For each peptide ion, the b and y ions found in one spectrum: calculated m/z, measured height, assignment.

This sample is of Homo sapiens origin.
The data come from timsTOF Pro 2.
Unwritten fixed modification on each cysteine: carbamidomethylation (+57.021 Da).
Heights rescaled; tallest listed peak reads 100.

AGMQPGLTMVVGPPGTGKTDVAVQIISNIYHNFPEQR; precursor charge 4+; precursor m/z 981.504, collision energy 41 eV
260.1064 33 b3
303.1775 25 y2
388.1649 100 b4
485.2177 49 b5
529.2729 44 y4
542.2391 33 b6
655.3232 28 b7
756.3709 14 b8
759.3784 13 y12++
887.4114 34 b9
965.0025 24 y16++
998.0056 48 b21++
1085.5482 26 b11
1090.5065 44 y8
1142.5697 35 b12
1239.6224 13 b13
1317.6334 12 y10
1342.6932 46 y24++
1391.2196 52 y25++
1417.2512 44 b29++
1419.7303 45 y26++
1469.2645 12 y27++
1518.7987 47 y28++

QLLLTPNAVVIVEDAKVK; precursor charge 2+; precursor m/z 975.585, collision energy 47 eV
242.1499 31 b2
355.2340 100 b3
445.3133 83 y4
468.3181 29 b4
560.3402 27 y5
569.3657 68 b5
689.3828 31 y6
788.4512 20 y7
851.4985 64 b8
901.5353 13 y8
1000.6037 27 y9
1381.8049 73 y13
1482.8527 29 y14
1595.9366 15 y15

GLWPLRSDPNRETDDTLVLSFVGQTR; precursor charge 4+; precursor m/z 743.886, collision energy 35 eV
461.2467 47 y4
560.3151 100 y5
560.3297 41 y10++
610.8535 26 y11++
707.3835 10 y6
794.4155 44 y7
810.4621 18 b7
819.4052 39 b14++
876.9186 27 b15++
907.4996 48 y8
925.4890 20 b8
927.4424 69 b16++
983.9845 51 b17++
1006.5680 18 y9
1033.5187 36 b18++
1133.5768 9 b20++

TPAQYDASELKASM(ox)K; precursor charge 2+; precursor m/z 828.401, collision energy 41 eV
270.1448 100 b3
381.1802 84 y3
398.2034 75 b4
452.2173 61 y4
561.2667 39 b5
580.3123 34 y5
676.2937 44 b6
693.3964 20 y6
747.3308 56 b7
822.4390 59 y7
834.3629 41 b8
909.4710 16 y8
963.4054 33 b9
980.5081 74 y9
1076.4895 16 b10
1095.5350 34 y10
1258.5984 54 y11
1275.6216 41 b12
1362.6536 48 b13
1386.6570 16 y12
1457.6941 16 y13

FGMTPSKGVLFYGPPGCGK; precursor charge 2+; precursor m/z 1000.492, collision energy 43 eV
336.1376 100 b3
518.2391 46 y5
615.2919 20 y6
672.3134 22 y7
749.3651 46 b7
905.4550 82 b9
982.4451 74 y9
1095.5292 22 y10
1328.6708 20 b12